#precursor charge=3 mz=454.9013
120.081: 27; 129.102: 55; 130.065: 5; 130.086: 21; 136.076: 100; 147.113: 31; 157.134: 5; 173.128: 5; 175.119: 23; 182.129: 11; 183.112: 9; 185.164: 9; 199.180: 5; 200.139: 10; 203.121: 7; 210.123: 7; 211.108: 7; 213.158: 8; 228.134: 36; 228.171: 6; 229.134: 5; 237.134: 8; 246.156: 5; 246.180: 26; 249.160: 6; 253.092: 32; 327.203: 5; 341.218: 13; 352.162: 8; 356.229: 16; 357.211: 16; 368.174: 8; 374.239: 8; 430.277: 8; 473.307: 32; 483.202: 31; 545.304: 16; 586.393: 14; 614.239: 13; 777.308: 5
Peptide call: MVHDMYLVQVK
Confidence: 99%
Chemical formula: C61H99N15O16S2
Theoretical neutral mass: 1361.6836 Da
Error: -1.1 ppm
Matched intensity: 78%
Bonds covered: 8 of 10
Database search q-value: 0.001
Precursor neutral mass: 1361.682 Da
Annotated peaks: 129.102 is y1-H2O | 130.086 is y1-NH3 | 136.076 is Imm-Y | 147.113 is y1 | 185.164 is LV-CO internal | 200.139 is VQ-CO internal | 203.121 is a2 | 213.158 is LV internal | 228.134 is VQ internal | 228.171 is y2-H2O | 237.134 is VH internal | 246.180 is y2 | 253.092 is HD internal | 327.203 is VQV internal | 341.218 is LVQ internal | 352.162 is VHD internal | 356.229 is y3-H2O | 357.211 is y3-NH3 | 368.174 is b3 | 374.239 is y3 | 473.307 is y4 | 483.202 is b4 | 586.393 is y5 | 614.239 is b5 | 777.308 is b6

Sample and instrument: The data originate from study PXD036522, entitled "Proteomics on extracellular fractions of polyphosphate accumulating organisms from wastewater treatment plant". Freeze-dried biomass EPS extracted in 0.1 M NaOH at 80 °C, dialysed; bead beating in B-PER/TEAB, acetone precipitation, DTT/IAA, trypsin, Oasis HLB cleanup; label-free DDA shotgun proteomics on EASY nLC 1200 with Q Exactive Plus. Sample conditions: organism: polyphosphate accumulating organism enrichment (Ca. Accumulibacter, Dechloromonas); material: extracellular polymeric substances of enrichment biomass; treatment: 13C-acetate labelling; medium: mineral medium with acetate and yeast extract; setting: anaerobic-aerobic sequencing batch reactor, end of aerobic phase; extract: alkaline EPS extraction (0.1 M NaOH, 80 °C). Cleavage enzyme: trypsin. The experiment used HCD for fragmentation.